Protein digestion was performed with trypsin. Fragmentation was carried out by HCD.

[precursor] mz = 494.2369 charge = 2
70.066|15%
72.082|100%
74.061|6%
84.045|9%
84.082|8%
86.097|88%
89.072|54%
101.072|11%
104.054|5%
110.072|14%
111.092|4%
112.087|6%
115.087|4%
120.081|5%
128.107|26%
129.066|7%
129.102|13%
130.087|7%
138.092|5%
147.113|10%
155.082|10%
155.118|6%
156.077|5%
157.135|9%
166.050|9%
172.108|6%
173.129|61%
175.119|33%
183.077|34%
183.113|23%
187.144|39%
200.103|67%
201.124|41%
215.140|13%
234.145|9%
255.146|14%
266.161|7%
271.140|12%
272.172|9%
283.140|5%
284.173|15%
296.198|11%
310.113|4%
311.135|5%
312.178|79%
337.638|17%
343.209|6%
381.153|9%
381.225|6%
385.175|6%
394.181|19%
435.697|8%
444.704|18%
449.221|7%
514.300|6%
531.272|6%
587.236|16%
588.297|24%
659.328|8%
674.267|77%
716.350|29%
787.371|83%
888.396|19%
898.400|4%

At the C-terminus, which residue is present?
Residue: arginine (R).

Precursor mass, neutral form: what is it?
986.459 Da, where the mass equals 2 times (m/z − 1.00728).

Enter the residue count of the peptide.
8 residues.

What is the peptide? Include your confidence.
{"VTLSC[+57.0215]DHR": 0.99}

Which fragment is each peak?
72.082 = immonium V | 74.061 = immonium T | 86.097 = immonium L/I | 110.072 = immonium H | 112.087 = immonium R-NH3 | 173.129 = a2 | 175.119 = y1 | 183.113 = b2-H2O | 187.144 = int. TL-CO | 201.124 = b2 | 215.140 = int. TL | 296.198 = b3-H2O | 312.178 = y2 | 337.638 = y5^2 | 385.175 = y6-H2O^2 | 394.181 = y6^2 | 435.697 = y7-H2O^2 | 444.704 = y7^2 | 587.236 = y4 | 674.267 = y5 | 888.396 = y7

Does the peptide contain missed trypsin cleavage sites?
No.

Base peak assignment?
At m/z 72.082 the ion is immonium V, which denotes the immonium ion of valine.